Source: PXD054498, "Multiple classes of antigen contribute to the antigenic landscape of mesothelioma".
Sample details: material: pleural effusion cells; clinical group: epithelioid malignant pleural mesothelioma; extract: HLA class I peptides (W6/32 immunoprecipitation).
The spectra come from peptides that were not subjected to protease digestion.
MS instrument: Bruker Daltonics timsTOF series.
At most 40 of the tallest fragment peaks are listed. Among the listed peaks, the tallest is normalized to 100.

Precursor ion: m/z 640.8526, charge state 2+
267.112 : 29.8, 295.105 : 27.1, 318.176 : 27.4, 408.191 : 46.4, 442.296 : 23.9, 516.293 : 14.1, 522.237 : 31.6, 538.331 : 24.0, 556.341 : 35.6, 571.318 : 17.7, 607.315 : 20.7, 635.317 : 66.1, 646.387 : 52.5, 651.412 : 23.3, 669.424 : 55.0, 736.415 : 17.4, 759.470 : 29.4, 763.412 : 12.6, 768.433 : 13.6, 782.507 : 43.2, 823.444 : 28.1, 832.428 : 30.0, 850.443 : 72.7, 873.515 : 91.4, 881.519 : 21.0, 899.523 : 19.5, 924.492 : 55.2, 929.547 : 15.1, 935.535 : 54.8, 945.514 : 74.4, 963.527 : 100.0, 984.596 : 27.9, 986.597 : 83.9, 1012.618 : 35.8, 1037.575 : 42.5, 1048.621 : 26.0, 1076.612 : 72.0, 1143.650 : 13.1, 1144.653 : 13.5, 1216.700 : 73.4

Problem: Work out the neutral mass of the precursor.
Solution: 1279.691 Da, where the mass equals 2 times (m/z − 1.00728).

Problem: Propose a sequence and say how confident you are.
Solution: M[+15.9949]FINIKSILW (very high, 99%)

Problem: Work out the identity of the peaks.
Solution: b8 963.527, y7 873.515, y8 986.597, b8-H2O 945.514, b7 850.443, b9 1076.612, b5 635.317, a8 935.535, y5 646.387, b3 408.191, b9-CH4SO 1012.618, b4 522.237, b7-H2O 832.428, a2 267.112, y6 759.470, y2 318.176, a9 1048.621, int(IKSI) 442.296, a5 607.315, b8-CH4SO 899.523, b5-CH4SO 571.318, b6 763.412

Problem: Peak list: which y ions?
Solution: y2, y5, y6, y7 and y8.

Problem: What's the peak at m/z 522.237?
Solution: The ion observed at m/z 522.237 is b4. It represents the first 4 residues (MFIN), charge 1+.

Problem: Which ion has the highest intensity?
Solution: m/z 963.527, ion b8, the first 8 residues (MFINIKSI), charge 1+.